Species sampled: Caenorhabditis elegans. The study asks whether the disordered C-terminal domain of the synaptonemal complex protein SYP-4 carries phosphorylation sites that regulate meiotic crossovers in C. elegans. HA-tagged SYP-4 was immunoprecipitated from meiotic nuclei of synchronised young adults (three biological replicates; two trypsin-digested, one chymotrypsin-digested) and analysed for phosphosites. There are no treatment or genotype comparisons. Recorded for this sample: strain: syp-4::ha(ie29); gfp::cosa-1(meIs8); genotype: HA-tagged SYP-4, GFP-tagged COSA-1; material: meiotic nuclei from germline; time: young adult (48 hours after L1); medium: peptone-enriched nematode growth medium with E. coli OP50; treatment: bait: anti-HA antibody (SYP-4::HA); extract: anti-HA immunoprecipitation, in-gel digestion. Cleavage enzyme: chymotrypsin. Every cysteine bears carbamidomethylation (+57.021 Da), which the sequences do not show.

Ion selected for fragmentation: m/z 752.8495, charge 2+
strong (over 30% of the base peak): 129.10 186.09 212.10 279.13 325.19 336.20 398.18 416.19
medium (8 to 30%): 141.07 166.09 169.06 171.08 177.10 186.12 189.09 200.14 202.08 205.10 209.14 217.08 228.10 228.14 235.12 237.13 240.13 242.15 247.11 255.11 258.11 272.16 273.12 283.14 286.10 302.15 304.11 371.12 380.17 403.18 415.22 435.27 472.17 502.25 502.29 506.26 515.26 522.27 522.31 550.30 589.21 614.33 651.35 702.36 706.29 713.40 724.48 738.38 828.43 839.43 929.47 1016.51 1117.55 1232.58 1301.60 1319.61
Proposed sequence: ANSDTSTDVVVHPY (confidence 99%)
Mods: none; Calculated monoisotopic mass: 1503.6842 Da; Explained intensity: 50%; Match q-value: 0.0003; Protein: Tubulin gamma chain (tbg-1, P34475); Order taken from the database: A1-N2, P13-Y14
Marked peaks: y2 = 279.13, b2 = 186.09, y3 = 416.19, internal VVH = 336.20, y3-18 = 398.18, y5 = 614.33, y9 = 1016.51, y8 = 929.47, internal SDT = 304.11, b2-17 = 169.06, y10 = 1117.55, y6 = 713.40, internal STDV = 403.18, y7 = 828.43, y4 = 515.26, y11 = 1232.58, b4-17 = 371.12, y12 = 1319.61, b5-17 = 472.17, internal SDT-18 = 286.10, b3-18 = 255.11, internal TDVV = 415.22, internal VVVH = 435.27, y12-18 = 1301.60, b3 = 273.12